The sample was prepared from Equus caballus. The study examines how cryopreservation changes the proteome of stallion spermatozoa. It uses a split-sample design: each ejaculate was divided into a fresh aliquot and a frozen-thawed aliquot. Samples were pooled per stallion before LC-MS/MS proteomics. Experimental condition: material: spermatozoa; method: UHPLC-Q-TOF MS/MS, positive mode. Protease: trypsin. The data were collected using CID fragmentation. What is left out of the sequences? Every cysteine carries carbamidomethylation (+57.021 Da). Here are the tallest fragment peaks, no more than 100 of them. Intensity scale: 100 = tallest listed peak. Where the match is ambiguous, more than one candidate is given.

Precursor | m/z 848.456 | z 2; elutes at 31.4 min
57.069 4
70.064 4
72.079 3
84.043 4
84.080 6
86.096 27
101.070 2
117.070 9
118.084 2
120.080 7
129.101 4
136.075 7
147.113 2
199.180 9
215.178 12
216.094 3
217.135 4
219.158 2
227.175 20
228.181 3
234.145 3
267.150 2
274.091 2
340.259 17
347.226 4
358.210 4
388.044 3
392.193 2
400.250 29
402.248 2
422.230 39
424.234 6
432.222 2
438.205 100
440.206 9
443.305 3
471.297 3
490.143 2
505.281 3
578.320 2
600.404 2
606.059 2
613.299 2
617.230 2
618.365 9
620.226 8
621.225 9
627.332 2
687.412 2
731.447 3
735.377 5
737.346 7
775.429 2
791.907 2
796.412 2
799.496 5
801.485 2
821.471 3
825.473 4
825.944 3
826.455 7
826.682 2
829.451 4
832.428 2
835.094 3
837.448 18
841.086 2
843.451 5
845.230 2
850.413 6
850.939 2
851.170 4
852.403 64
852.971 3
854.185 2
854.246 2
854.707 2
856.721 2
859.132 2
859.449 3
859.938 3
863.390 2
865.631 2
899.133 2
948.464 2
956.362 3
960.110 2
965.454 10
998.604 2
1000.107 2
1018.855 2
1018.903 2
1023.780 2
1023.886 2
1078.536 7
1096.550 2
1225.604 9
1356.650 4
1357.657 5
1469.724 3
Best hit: ILLMFLDICTELSK, probability 99%
Molecular formula: C77H130N16O22S2
Monoisotopic mass: 1694.8987 Da
Intensity explained: 30%
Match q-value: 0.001
Order not shown by the fragments: C9-E11
Assigned peaks: imm. E-H2O = 84.043 | imm. K-NH3 = 84.080 | imm. L/I = 86.096 | imm. F = 120.080 | y1-H2O = 129.101 | y1 = 147.113 | a2 = 199.180 | b2 = 227.175 | y2 = 234.145 | b3 = 340.259 | y3 = 347.226 | int LLM = 358.210 | a4 = 443.305 | b4 = 471.297 | int LLMF = 505.281 | y10(2+) = 613.299 | b5 = 618.365 | b6 = 731.447 | y12(2+) = 735.377 | y6 = 737.346 | y13(2+) = 791.907 | y7-H2O = 832.428 | y7 = 850.413 | y8 = 965.454 | y9 = 1078.536 | y10 = 1225.604 | y11 = 1356.650 | y11 13C = 1357.657 | y12 = 1469.724